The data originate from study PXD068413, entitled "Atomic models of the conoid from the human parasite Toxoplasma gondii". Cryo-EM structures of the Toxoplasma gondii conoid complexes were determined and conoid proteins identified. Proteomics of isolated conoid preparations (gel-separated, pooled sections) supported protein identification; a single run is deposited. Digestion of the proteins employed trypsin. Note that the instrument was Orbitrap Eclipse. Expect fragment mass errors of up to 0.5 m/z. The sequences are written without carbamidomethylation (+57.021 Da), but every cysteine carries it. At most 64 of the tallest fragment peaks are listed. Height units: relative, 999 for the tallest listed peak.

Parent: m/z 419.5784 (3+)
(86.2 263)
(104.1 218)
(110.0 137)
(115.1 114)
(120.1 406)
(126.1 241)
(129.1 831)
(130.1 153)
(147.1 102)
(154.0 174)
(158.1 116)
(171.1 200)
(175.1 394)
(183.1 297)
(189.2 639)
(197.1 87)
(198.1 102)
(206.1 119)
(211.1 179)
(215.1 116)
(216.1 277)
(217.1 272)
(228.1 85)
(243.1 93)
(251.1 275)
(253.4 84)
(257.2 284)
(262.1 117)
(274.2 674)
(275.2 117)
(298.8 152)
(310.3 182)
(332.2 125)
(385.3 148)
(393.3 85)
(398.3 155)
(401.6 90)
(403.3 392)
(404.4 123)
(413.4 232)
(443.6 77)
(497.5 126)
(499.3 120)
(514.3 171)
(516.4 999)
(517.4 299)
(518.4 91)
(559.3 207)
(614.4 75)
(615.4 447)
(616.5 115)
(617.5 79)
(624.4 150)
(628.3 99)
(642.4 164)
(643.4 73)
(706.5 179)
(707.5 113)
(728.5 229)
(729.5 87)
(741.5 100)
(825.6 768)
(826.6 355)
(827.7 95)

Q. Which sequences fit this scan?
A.
1. SESKPLVLEVR (confidence 0.99)

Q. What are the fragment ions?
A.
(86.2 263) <imm. L/I>
(104.1 218) <unknown>
(110.0 137) <unknown>
(115.1 114) <unknown>
(120.1 406) <unknown>
(126.1 241) <unknown>
(129.1 831) <unknown>
(130.1 153) <unknown>
(147.1 102) <unknown>
(154.0 174) <unknown>
(158.1 116) <y1-NH3>
(171.1 200) <unknown>
(175.1 394) <y1>
(183.1 297) <unknown>
(189.2 639) <a2>
(197.1 87) <unknown>
(198.1 102) <unknown>
(206.1 119) <unknown>
(211.1 179) <unknown>
(215.1 116) <unknown>
(216.1 277) <unknown>
(217.1 272) <unknown>
(228.1 85) <unknown>
(243.1 93) <unknown>
(251.1 275) <unknown>
(253.4 84) <unknown>
(257.2 284) <y2-NH3>
(262.1 117) <unknown>
(274.2 674) <y2>
(275.2 117) <unknown>
(298.8 152) <unknown>
(310.3 182) <unknown>
(332.2 125) <unknown>
(385.3 148) <y3-H2O>
(393.3 85) <unknown>
(398.3 155) <unknown>
(401.6 90) <unknown>
(403.3 392) <y3>
(404.4 123) <y3 M+1>
(413.4 232) <y7++>
(443.6 77) <unknown>
(497.5 126) <unknown>
(499.3 120) <y4-NH3>
(514.3 171) <unknown>
(516.4 999) <y4>
(517.4 299) <y4 M+1>
(518.4 91) <unknown>
(559.3 207) <unknown>
(614.4 75) <a6>
(615.4 447) <y5>
(616.5 115) <y5 M+1>
(617.5 79) <unknown>
(624.4 150) <b6-H2O>
(628.3 99) <unknown>
(642.4 164) <b6>
(643.4 73) <b6 M+1>
(706.5 179) <unknown>
(707.5 113) <unknown>
(728.5 229) <y6>
(729.5 87) <y6 M+1>
(741.5 100) <b7>
(825.6 768) <y7>
(826.6 355) <y7 M+1>
(827.7 95) <unknown>